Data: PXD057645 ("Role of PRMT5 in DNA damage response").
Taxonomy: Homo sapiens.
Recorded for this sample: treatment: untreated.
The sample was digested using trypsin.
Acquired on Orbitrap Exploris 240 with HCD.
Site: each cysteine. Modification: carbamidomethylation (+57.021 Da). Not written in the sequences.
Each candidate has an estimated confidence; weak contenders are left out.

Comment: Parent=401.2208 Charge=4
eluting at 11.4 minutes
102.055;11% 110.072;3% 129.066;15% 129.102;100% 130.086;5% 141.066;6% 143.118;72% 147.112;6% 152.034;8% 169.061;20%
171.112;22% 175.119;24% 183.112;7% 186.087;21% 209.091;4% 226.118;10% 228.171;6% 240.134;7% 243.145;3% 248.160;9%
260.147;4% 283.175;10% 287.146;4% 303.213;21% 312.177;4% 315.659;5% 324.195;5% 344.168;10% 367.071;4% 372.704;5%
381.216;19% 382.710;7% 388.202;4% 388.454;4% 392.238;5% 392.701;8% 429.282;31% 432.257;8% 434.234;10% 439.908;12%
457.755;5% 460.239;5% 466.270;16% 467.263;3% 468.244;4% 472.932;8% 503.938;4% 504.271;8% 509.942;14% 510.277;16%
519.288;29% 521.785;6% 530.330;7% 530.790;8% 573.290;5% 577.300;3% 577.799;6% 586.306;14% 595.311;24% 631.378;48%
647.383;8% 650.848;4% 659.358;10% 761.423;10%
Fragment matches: 175.12 is y1 +R; 303.21 is y2 +K; 432.26 is y3 +E; 519.29 is y4 +S; 260.15 is y4++; 647.38 is y5 +K; 324.20 is y5++; 761.42 is y6 +N; 381.22 is y6++; 466.27 is y8++ +GI; 530.79 is y9++ +E; 595.31 is y10++ +E; 659.36 is y11++ +K; 439.91 is y11+++; 472.93 is y12+++ +V; 186.09 is b2 +GQ; 372.70 is y6-NH3++; 457.76 is y8-NH3++; 521.79 is y9-H2O++; 586.31 is y10-H2O++; 650.85 is y11-NH3++; 169.06 is b2-NH3; 577.30 is b11-NH3++; 102.06 is E immonium
Possible identities:
#1 GQVKEEGINKSEKR [confident]
Monoisotopic mass: 1600.8533 Da | Precursor mass error: +0.5 ppm | Explained intensity: 37% | Backbone bonds with an ion: 11 of 13 | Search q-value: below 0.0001 | Source protein: Poly [ADP-ribose] polymerase 1 (PARP1, P09874) | Stretches of unproven order: G1-Q2, G7-I8